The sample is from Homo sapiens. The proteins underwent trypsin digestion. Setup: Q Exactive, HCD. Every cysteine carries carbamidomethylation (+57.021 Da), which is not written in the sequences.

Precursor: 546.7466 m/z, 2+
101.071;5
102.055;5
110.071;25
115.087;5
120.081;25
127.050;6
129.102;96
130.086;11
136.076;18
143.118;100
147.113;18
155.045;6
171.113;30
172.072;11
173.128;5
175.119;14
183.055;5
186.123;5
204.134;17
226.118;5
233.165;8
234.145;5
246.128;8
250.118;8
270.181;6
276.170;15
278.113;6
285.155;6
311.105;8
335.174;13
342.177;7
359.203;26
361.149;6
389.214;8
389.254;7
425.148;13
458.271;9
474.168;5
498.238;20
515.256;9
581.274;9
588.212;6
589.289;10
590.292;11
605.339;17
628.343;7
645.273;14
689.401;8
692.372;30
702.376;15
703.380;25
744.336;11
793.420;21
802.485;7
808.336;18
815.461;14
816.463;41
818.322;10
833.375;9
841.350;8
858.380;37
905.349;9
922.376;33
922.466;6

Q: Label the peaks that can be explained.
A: 129.102 y1-H2O, 130.086 y1-NH3, 136.076 Y immonium, 143.118 a2, 147.113 y1, 171.113 b2, 186.123 y2-H2O, 204.134 y2, 285.155 b3, 335.174 y3, 425.148 int. NYM(ox), 474.168 int. YM(ox)Y, 498.238 y4, 581.274 y5-CH4SO, 588.212 int. NYM(ox)Y, 645.273 y5, 744.336 y6-CH4SO, 808.336 y6, 858.380 y7-CH4SO, 905.349 y7-NH3, 922.376 y7

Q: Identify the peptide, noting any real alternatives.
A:
  AVNYM(ox)YMGK, probability 99%

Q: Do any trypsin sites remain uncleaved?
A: Zero missed sites.

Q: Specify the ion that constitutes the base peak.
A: Ion: a2. m/z: 143.118. Corresponds to the first 2 residues (AV), charge 1+, minus CO.

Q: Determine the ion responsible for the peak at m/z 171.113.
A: The m/z 171.113 peak is b2, meaning the first 2 residues (AV), charge 1+.